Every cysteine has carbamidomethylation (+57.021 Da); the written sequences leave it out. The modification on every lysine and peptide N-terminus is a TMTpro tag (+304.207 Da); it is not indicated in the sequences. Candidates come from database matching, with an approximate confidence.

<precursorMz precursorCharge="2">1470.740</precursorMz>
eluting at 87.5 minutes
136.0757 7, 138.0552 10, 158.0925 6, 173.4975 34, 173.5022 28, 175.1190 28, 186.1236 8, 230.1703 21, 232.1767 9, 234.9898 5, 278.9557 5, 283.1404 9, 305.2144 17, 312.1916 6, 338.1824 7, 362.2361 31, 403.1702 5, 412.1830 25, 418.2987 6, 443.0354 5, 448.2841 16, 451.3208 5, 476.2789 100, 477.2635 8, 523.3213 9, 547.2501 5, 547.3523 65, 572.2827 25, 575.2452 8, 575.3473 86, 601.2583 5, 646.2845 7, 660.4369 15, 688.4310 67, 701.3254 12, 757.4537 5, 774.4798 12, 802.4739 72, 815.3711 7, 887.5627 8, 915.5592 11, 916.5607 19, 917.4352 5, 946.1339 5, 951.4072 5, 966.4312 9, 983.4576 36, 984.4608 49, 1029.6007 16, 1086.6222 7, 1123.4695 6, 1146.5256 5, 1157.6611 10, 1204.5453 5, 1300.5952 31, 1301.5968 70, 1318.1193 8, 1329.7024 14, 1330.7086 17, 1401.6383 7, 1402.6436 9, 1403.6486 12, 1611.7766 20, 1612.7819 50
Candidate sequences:
- GNVLNLNGAGDPLTPGYPANEYAYR 0.99
Intensity explained: 68%
Bond coverage: 19 of 24
From protein: Glutamate carboxypeptidase 2 (Folh1, P70627)
Protein's organism: Rattus norvegicus
Neutral mass: 2939.465 Da
Stretches of unproven order: G10-D11, P12-L13, P15-G16, P18-A19, Y22-A23
Explained peaks: 476.2789 [b2] | 575.3473 [b3] | 802.4739 [b5] | 688.4310 [b4] | 547.3523 [a3] | 983.4576 [y8] | 362.2361 [b1] | 1300.5952 [y11] | 175.1190 [y1] | 412.1830 [int. PANE] | 572.2827 [y4] | 1611.7766 [y14] | 1330.7086 [b11 isotope] | 305.2144 [intact tag] | 448.2841 [a2] | 1029.6007 [b7] | 660.4369 [a4] | 1329.7024 [b11] | 774.4798 [a5] | 701.3254 [y5] | 1403.6486 [y12 2nd isotope] | 915.5592 [b6] | 1157.6611 [b9] | 283.1404 [int. PAN] | 1402.6436 [y12 isotope] | 966.4312 [y8-NH3] | 887.5627 [a6] | 575.2452 [int. PANEY] | 815.3711 [y6] | 1086.6222 [b8] | 646.2845 [int. PANEYA] | 338.1824 [y2] | 136.0757 [immonium Y] | 1401.6383 [y12] | 158.0925 [y1-NH3] | 312.1916 [int. PLT] | 1146.5256 [y9]

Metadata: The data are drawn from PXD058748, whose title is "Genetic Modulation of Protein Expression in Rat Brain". The origin of the sample is Rattus norvegicus. Recorded for this sample: material: whole brain. Cleaved with trypsin. Spectra were recorded on Orbitrap Fusion using HCD fragmentation.